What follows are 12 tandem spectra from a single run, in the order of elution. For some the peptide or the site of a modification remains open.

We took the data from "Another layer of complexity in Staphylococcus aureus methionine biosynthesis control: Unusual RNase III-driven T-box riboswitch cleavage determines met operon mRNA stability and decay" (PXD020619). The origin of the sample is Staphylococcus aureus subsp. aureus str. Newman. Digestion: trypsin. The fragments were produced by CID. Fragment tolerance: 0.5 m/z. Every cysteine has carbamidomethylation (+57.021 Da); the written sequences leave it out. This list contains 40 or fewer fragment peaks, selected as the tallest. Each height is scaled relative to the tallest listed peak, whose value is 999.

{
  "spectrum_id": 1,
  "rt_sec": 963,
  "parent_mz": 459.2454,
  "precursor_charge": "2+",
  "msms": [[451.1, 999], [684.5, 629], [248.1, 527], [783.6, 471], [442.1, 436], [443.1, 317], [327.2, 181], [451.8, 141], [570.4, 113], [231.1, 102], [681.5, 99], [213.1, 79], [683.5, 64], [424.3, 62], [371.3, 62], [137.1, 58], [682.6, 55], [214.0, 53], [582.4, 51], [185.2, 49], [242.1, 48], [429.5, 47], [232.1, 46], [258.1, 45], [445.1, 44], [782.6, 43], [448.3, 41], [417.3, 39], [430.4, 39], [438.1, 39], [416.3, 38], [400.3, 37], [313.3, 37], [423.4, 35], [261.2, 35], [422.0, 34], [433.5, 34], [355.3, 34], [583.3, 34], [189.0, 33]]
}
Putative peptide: HVVPNEGR[Label:13C(6)15N(4)] 0.80
Explained peaks:
- y6, 681.5
- y3, 371.3
- y6 isotope, 682.6
- y5, 582.4
- y1, 185.2
- y2, 242.1

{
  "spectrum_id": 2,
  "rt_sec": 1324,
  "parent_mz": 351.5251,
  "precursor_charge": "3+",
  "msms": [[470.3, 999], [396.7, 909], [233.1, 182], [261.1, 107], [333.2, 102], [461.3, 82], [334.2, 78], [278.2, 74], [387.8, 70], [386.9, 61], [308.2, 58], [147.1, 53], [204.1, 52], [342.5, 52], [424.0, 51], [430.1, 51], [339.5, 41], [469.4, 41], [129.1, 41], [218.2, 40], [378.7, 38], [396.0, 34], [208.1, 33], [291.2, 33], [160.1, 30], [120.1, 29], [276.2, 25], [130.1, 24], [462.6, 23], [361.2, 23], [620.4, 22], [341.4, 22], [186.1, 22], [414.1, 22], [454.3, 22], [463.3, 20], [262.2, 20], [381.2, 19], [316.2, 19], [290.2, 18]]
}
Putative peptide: IFATTDKEK 0.90
Explained peaks:
- y8++, 470.3
- y7++, 396.7
- a2, 233.1
- b2, 261.1
- y8-H2O++, 461.3
- y1, 147.1
- immonium F, 120.1
- y2, 276.2
- y6++, 361.2
- y5, 620.4

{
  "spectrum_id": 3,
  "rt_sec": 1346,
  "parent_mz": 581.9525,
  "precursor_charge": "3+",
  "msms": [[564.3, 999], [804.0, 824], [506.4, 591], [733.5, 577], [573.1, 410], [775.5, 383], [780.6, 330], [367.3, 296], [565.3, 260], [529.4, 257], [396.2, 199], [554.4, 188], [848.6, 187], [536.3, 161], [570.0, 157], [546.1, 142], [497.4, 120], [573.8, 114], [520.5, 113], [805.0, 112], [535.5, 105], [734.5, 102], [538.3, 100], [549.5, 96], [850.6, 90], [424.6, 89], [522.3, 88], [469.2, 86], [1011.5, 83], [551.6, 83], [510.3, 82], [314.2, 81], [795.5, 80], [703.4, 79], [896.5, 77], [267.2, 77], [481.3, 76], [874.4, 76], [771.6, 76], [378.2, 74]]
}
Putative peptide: HGGGCFSGK[Label:13C(6)15N(2)]DPTK[Label:13C(6)15N(2)]VDR[Label:13C(6)15N(4)] 0.99
Explained peaks:
- y15++, 804.0
- b10++, 506.4
- y6, 733.5
- y14++, 775.5
- b15++, 780.6
- y6++, 367.3
- y7, 848.6
- b11-H2O++, 546.1
- b10-H2O++, 497.4
- y4, 535.5
- y6 isotope, 734.5
- b5, 469.2
- b10, 1011.5
- b7, 703.4
- b9, 896.5
- b15-H2O++, 771.6

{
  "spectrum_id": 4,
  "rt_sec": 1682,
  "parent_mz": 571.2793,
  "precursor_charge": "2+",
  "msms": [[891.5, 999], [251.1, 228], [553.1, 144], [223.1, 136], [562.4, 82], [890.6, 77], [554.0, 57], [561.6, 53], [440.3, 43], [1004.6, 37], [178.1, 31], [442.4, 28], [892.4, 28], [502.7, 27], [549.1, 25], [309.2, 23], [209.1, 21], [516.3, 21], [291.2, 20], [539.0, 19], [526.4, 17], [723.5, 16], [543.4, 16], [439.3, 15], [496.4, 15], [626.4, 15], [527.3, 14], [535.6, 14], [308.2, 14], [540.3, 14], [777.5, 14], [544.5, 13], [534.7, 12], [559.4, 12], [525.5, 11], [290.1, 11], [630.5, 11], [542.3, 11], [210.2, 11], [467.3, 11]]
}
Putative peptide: unidentified

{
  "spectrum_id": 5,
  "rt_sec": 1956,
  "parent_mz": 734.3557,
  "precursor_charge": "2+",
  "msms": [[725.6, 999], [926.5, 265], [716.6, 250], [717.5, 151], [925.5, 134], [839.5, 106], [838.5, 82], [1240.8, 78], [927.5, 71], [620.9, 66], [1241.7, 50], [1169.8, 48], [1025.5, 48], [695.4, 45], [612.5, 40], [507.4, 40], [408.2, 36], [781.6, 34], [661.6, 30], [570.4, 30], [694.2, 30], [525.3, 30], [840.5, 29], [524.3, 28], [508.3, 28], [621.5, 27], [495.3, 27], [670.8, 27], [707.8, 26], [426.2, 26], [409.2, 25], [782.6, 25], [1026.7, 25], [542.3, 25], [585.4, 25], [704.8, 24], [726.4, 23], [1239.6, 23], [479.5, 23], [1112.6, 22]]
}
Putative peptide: QVAGSVSGSGN[Deamidated]QTFK 0.80; else QVAGSVSGSGNQ[Deamidated]TFK 0.15
The doubt is over which residue is modified.
Explained peaks (first sequence):
- precursor-H2O++, 725.6
- y9, 926.5
- y8, 839.5
- y13, 1240.8
- y13++, 620.9
- y13 isotope, 1241.7
- y10, 1025.5
- y6, 695.4
- b6-NH3, 525.3
- y8 isotope, 840.5
- b6-H2O, 524.3
- b5-NH3, 426.2
- y10 isotope, 1026.7
- b6, 542.3
- y12++, 585.4
- y11, 1112.6

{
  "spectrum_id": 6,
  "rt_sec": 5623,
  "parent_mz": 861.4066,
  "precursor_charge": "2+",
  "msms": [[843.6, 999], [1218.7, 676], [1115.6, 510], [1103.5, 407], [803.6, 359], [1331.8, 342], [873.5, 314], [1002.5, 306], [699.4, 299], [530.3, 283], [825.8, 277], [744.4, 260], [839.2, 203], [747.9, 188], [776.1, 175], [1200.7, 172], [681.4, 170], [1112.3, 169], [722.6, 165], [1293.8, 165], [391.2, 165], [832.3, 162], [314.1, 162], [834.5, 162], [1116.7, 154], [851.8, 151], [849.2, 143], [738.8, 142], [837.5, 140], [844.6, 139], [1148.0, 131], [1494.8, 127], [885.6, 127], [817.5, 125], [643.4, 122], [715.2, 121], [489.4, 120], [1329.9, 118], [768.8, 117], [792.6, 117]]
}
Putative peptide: LNYLDTEETLTDER[Label:13C(6)15N(4)] 0.99
Explained peaks:
- y10, 1218.7
- y9, 1103.5
- y11, 1331.8
- y7, 873.5
- y8, 1002.5
- y4, 530.3
- y6, 744.4
- y12++, 747.9
- b11, 1293.8
- b3, 391.2
- b7-NH3, 832.3
- y2, 314.1
- b7, 849.2
- y12, 1494.8
- y5, 643.4

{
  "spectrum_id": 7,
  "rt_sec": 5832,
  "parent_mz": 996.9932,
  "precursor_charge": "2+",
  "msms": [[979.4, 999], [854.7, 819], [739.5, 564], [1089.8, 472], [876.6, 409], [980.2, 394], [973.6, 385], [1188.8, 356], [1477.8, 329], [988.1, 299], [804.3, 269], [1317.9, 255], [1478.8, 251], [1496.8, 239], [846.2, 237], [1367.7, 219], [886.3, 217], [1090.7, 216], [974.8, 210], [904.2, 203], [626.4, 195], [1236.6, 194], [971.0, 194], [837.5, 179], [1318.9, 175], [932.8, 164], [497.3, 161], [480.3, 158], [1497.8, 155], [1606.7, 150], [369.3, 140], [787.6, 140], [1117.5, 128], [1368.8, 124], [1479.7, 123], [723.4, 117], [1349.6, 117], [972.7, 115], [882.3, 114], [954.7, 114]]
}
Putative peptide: EGVTECEVVNHIEQTIK[Label:13C(6)15N(2)] 0.99
Explained peaks:
- y14++, 854.7
- y6, 739.5
- y9, 1089.8
- y7, 876.6
- y8-NH3, 973.6
- y10, 1188.8
- y12, 1477.8
- precursor-H2O++, 988.1
- y11, 1317.9
- y12 isotope, 1478.8
- b13, 1496.8
- b12, 1367.7
- y9 isotope, 1090.7
- y15++, 904.2
- y5, 626.4
- b11-H2O, 1236.6
- y11 isotope, 1318.9
- y16++, 932.8
- y4, 497.3
- y4-NH3, 480.3
- b13 isotope, 1497.8
- y13 or b14-H2O, 1606.7
- y3 or b4-H2O, 369.3
- b10, 1117.5
- b12 isotope, 1368.8

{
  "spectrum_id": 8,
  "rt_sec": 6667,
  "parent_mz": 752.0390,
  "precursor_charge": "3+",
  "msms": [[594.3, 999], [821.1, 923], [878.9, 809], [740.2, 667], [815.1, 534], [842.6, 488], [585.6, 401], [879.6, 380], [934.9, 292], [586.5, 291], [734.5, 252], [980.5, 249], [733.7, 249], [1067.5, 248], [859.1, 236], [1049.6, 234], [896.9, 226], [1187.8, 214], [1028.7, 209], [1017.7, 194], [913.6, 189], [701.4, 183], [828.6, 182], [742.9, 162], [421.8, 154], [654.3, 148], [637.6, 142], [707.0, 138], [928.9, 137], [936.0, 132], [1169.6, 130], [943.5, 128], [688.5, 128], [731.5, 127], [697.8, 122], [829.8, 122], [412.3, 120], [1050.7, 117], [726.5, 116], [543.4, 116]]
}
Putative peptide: YISSQADNSTPFTPNVSLFR[Label:13C(6)15N(4)] 0.60
Explained peaks:
- y10++, 594.3
- y7, 842.6
- y10-H2O++, 585.6
- b8, 879.6
- b10, 1067.5
- b10-H2O, 1049.6
- y10, 1187.8
- y7++, 421.8
- b13++, 707.0
- y8, 943.5
- y12++, 688.5
- b10-H2O isotope, 1050.7

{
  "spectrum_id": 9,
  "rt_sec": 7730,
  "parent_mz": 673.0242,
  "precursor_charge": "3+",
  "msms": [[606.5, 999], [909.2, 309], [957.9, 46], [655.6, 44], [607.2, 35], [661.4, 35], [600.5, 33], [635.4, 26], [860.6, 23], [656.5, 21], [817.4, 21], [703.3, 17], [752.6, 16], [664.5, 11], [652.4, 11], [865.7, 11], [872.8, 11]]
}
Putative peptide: LSPSEVTAIADALGQLR[Label:13C(6)15N(4)]HE 0.90
Explained peaks:
- y17+++, 606.5
- y17++, 909.2
- y16++, 860.6

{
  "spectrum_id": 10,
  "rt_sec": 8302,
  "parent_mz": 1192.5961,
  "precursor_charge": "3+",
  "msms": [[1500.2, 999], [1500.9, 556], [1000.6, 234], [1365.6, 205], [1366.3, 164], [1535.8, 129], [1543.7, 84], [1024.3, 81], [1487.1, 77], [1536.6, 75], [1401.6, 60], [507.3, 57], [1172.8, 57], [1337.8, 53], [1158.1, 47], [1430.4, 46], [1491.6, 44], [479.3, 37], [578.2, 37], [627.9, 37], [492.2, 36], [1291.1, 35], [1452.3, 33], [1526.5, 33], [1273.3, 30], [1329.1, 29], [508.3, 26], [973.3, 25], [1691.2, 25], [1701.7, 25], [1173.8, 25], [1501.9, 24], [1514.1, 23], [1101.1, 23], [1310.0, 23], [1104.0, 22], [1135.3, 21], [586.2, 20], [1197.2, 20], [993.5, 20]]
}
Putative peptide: [Delta:H(2)C(2)]-LGFYAPTAGQEASQLASQYALEKEDYILPGYR 0.35
Explained peaks:
- y27++, 1500.2
- y11-NH3 or y24++, 1365.6
- b15-NH3, 1543.7
- y28+++, 1024.3
- b4, 507.3
- y20++, 1172.8
- a4, 479.3
- b5, 578.2
- y4, 492.2
- b4 isotope, 508.3
- y16++, 973.3

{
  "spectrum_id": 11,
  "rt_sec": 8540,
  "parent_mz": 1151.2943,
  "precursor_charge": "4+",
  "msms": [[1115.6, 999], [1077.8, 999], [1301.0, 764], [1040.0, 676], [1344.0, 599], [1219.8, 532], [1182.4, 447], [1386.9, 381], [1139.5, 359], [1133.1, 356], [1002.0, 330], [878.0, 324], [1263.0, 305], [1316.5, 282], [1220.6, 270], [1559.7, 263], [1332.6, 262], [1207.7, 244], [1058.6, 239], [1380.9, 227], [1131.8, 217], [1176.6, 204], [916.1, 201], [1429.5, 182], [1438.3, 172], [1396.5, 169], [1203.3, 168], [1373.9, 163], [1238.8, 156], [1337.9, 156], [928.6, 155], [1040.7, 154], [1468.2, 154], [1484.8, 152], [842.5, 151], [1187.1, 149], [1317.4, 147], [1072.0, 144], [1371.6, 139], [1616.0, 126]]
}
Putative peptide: LSDEQENEIEALLDQENPELPRPVGN[Deamidated]DIVHYSDYFEGAQK 0.25; else LSDEQENEIEALLDQENPELPRPVGNDIVHYSDYFEGAQK picked at isotope +1 0.25; else LSDEQENEIEALLDQEN[Deamidated]PELPRPVGNDIVHYSDYFEGAQK 0.25
Explained peaks (first sequence):
- y29+++, 1115.6
- y28+++, 1077.8
- y34+++, 1301.0
- y35+++, 1344.0
- y31+++, 1182.4
- y36+++, 1386.9
- y30+++, 1139.5
- y26+++, 1002.0
- y33+++, 1263.0
- y23++, 1316.5
- y27++, 1559.7
- y10, 1207.7
- b9, 1058.6
- y25++, 1438.3
- y24++, 1373.9
- y38+++, 1468.2
- b13, 1484.8
- y7, 842.5
- b31+++, 1187.1
- b12, 1371.6

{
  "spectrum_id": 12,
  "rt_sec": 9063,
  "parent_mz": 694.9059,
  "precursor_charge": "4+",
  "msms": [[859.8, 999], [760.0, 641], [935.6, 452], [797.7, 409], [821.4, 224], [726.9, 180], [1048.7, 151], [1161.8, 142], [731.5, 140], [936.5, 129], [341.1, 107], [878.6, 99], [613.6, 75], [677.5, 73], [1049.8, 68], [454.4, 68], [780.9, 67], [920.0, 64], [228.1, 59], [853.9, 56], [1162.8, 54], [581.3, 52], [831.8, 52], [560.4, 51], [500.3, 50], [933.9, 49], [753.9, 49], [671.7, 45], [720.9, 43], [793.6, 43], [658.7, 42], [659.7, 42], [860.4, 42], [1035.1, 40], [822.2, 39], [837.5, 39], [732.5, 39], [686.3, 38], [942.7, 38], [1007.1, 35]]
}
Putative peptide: AEDAIVR[Label:13C(6)15N(4)]PQIISGTHAITIALQSLLK[Label:13C(6)15N(2)] 0.85
Explained peaks:
- y24+++, 859.8
- y21+++, 760.0
- y22+++, 797.7
- y23+++, 821.4
- y20+++, 726.9
- y11-NH3, 1161.8
- b14++, 731.5
- y11-NH3 isotope, 1162.8
- b6-H2O, 581.3
- b5, 500.3
- b18++, 942.7